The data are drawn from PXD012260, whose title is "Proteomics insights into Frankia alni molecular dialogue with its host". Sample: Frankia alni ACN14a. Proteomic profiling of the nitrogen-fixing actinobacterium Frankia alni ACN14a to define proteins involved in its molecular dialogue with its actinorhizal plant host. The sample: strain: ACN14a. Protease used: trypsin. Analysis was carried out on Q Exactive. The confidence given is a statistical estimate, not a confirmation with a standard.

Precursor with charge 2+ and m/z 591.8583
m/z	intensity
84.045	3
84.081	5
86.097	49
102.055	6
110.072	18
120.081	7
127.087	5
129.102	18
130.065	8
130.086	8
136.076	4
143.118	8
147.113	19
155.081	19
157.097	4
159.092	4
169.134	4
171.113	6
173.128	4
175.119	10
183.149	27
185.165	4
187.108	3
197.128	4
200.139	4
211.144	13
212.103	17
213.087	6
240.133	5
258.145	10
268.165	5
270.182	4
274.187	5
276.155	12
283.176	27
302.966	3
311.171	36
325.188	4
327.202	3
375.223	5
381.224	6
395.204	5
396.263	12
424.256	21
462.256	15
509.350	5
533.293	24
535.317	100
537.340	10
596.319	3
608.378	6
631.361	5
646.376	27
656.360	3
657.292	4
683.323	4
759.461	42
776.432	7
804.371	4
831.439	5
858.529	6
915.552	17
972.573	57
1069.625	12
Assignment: LPGGVLLASVEK - firm
PTMs: none; Molecular formula: C54H95N13O16; Theoretical neutral mass: 1181.7020 Da; Cleavages seen: 11 of 11; Taxon: Frankia alni
Ions assigned: y11(2+) 535.317, y10 972.573, L/I immonium 86.097, y7 759.461, PGGV internal 311.171, a2 183.149, y6 646.376, y5 533.293, b5 424.256, PG internal 155.081, y1 147.113, y1-H2O 129.102, PGG internal 212.103, y9 915.552, y4 462.256, b2 211.144, y2 276.155, a5 396.263, y11 1069.625, y2-H2O 258.145, b6 537.340, y1-NH3 130.086, y8 858.529, E immonium 102.055, b3 268.165, y3 375.223, K-NH3 immonium 84.081, PG-CO internal 127.087, GVL internal 270.182, b4 325.188, GV internal 157.097, E-H2O immonium 84.045, GGVL internal 327.202, SV internal 187.108